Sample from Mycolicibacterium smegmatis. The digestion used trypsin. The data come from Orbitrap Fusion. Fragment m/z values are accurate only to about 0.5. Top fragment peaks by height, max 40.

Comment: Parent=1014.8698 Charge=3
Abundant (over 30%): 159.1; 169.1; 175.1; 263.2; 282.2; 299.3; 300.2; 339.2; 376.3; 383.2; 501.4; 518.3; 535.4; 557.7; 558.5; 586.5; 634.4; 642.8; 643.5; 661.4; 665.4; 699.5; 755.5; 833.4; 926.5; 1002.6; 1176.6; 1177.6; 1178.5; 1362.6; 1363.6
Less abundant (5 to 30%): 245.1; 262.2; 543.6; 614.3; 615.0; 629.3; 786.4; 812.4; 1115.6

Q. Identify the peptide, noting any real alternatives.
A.
* TAPLHQNAPALLGLIGLWYSNFFGAQSR - confident

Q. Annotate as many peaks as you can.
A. immonium W 159.1, y1 175.1, y2-NH3 245.1, y2 262.2, b4 383.2, b10²⁺ 501.4, y5 518.3, b12²⁺ 614.3, y6 665.4, b14²⁺ 699.5, y7 812.4, b8 833.4, y8 926.5, y10 1176.6, y10 M+1 1177.6, y11 1362.6

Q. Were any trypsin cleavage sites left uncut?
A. No site was missed.

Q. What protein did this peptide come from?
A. Glucose-6-phosphate isomerase (pgi, A0R3N9), residues 304 to 331.